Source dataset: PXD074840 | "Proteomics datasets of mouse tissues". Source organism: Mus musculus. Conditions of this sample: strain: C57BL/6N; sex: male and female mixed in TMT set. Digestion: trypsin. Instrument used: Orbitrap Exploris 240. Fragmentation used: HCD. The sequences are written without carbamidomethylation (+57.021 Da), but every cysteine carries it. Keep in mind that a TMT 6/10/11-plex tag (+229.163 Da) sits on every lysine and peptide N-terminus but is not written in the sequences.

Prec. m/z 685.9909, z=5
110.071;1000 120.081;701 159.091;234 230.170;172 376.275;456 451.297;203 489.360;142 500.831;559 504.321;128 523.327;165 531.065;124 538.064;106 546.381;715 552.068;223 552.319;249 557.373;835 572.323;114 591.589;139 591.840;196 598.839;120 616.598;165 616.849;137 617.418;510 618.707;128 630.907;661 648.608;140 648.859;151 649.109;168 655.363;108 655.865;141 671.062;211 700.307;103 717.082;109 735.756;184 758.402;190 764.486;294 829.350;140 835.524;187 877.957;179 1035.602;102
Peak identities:
  110.071 imm. H
  120.081 imm. F
  159.091 imm. W
  230.170 cleaved tag
  376.275 y1
  451.297 b5^2
  489.360 y2
  500.831 b6^2
  504.321 b10^3
  523.327 b11^3
  546.381 y3
  557.373 b7^2
  617.418 y4
  630.907 b8^2
  671.062 b16^3
  735.756 b18^3
  764.486 y5
  835.524 y6
  1035.602 y8
Putative peptide: KATAAVIFLHGLGDTGHGWAEAFAGIK
Assignment confidence: firm
Elemental formula: C151[13C]12H252N37[15N]3O40; Monoisotopic mass: 3424.9228 Da; Mass error: -1.4 ppm; Share of listed intensity explained: 70%; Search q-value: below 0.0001; Species: Mus musculus; Measured neutral mass: 3424.918 Da; Residues whose order the peaks leave open: K1-A5, L9-H10, L12-G16, H17-G18, A20-E21